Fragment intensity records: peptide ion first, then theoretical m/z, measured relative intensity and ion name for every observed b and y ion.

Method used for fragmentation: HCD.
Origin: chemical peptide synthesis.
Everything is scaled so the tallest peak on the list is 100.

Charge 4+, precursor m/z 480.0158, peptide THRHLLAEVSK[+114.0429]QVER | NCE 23
175.119 1 y1
304.162 3 y2
323.183 1 b5^2
379.725 2 b6^2
387.217 1 y5^2
403.230 6 y3
430.733 1 y6^2
462.925 1 b11^3
479.764 9 b8^2
480.267 100 y7^2
505.611 2 b12^3
529.299 5 b9^2
531.289 6 y4
532.274 2 b4
538.634 1 b13^3
572.815 3 b10^2
580.307 1 y9^2
636.849 1 y10^2

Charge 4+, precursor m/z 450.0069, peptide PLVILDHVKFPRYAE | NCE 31
148.060 45 y1
211.144 70 b2
219.098 6 y2
304.164 2 y7^3
310.213 48 b3
318.161 8 y5^2
382.873 9 y9^3
388.238 4 b10^3
391.695 2 y6^2
394.737 14 b7^2
421.216 3 y10^3
423.297 23 b4
455.743 5 y7^2
458.910 3 y11^3
472.622 2 b12^3
496.605 4 y12^3
505.277 8 y8^2
508.319 3 b9^2
526.977 3 b13^3
529.628 6 y13^3
536.381 3 b5
538.262 10 y4
550.656 18 b14^3
567.323 2 y14^3
573.806 37 y9^2
631.320 29 y10^2
635.315 71 y5
651.408 10 b6
687.862 70 y11^2
744.404 100 y12^2
782.383 27 y6
788.466 5 b7
793.938 21 y13^2
910.478 30 y7
1009.547 11 y8
1146.605 2 y9

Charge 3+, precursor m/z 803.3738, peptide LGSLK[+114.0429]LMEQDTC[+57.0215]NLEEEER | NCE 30
171.113 18 b2
175.119 17 y1
258.145 20 b3
304.162 22 y2
371.229 4 b4
433.204 23 y3
539.727 7 y8^2
562.247 51 y4
613.367 34 b5
691.289 100 y5
711.794 5 y11^2
726.451 26 b6
802.874 4 b13^2
804.373 54 y6
857.491 25 b7
859.416 7 b14^2
918.416 63 y7
986.534 14 b8
1019.446 11 y15^2
1078.447 48 y8
1114.593 5 b9
1148.015 4 y18^2
1179.495 26 y9
1229.620 5 b10
1294.522 25 y10
1422.580 6 y11

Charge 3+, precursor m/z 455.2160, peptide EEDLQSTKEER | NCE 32
175.119 56 y1
259.092 6 b2
281.153 22 y4^2
304.162 62 y2
331.677 20 y5^2
375.193 96 y6^2
433.204 54 y3
439.222 52 y7^2
495.764 56 y8^2
553.278 88 y9^2
561.299 44 y4
617.799 16 y10^2
662.347 34 y5
749.379 100 y6
877.437 36 y7

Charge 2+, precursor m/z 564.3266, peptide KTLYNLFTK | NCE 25
147.113 12 y1
230.150 15 b2
248.160 16 y2
343.234 4 b3
395.229 8 y3
449.755 2 y7^2
491.274 3 b8^2
500.279 2 y8^2
506.297 2 b4
508.313 4 y4
620.340 2 b5
622.356 11 y5
733.424 6 b6
785.419 25 y6
880.493 12 b7
898.503 52 y7
981.540 24 b8
999.551 100 y8

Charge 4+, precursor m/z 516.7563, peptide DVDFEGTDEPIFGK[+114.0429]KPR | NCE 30
175.119 3 y1
215.103 23 b2
272.172 11 y2
321.706 1 y4^2
330.130 17 b3
350.217 4 y5^2
352.882 18 y8^3
400.267 5 y3
423.751 21 y6^2
477.198 5 b4
480.293 11 y7^2
528.819 100 y8^2
593.341 16 y9^2
606.241 4 b5
650.854 28 y10^2
663.262 3 b6
699.426 17 y5
701.378 7 y11^2
729.889 32 y12^2
794.410 16 y13^2
846.494 24 y6
879.337 1 b8
959.578 4 y7
1056.631 9 y8

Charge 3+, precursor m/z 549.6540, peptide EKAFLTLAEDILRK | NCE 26
147.113 29 y1
258.145 14 b2
265.195 21 y4^2
303.214 7 y2
329.182 14 b3
387.229 14 y6^2
416.298 29 y3
422.748 21 y7^2
479.290 14 y8^2
529.382 14 y4
529.814 29 y9^2
586.356 36 y10^2
644.409 36 y5
659.890 43 y11^2
690.382 14 b6
695.409 100 y12^2
773.452 50 y6
803.466 7 b7
844.489 36 y7
957.573 7 y8